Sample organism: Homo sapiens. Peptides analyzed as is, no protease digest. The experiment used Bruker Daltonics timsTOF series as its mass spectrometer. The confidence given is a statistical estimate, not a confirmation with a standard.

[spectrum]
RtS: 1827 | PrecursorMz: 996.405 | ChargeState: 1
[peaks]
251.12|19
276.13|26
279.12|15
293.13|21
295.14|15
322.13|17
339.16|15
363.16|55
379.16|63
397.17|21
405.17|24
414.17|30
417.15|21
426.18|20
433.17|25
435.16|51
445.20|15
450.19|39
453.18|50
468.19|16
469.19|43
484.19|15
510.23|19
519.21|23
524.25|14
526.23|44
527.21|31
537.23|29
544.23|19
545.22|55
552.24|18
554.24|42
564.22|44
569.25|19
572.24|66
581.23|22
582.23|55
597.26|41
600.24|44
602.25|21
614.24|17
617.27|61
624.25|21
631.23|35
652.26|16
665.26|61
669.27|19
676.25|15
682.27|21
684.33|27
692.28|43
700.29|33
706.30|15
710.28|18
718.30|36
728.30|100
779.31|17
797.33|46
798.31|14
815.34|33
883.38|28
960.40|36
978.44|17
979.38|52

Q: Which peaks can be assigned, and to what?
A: {"a(2)": 251.12, "b(2)": 279.12, "int(SSF)": 322.13, "int(SFQ)": 363.16, "y(3)-H2O": 379.16, "y(3)": 397.17, "b(4)-H2O": 435.16, "int(SSFQ)": 450.19, "b(4)": 453.18, "y(4)-H2O": 526.23, "y(4)-NH3": 527.21, "y(4)": 544.23, "a(5)": 572.24, "b(5)-H2O": 582.23, "b(5)": 600.24, "y(5)-NH3": 614.24, "y(6)-H2O": 700.29, "b(6)-H2O": 710.28, "y(6)": 718.30, "b(6)": 728.30, "b(7)-H2O": 797.33, "b(7)-NH3": 798.31, "b(7)": 815.34, "precursor-NH3": 979.38}

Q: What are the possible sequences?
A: {"FMSSFQSY": "secure, 99%"}

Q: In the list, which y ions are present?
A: y3, y4 and y6.

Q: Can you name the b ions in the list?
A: b2, b4, b5, b6 and b7.

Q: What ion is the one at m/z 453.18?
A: mz=453.18; ion=b(4); description=the first 4 residues (FMSS), charge 1+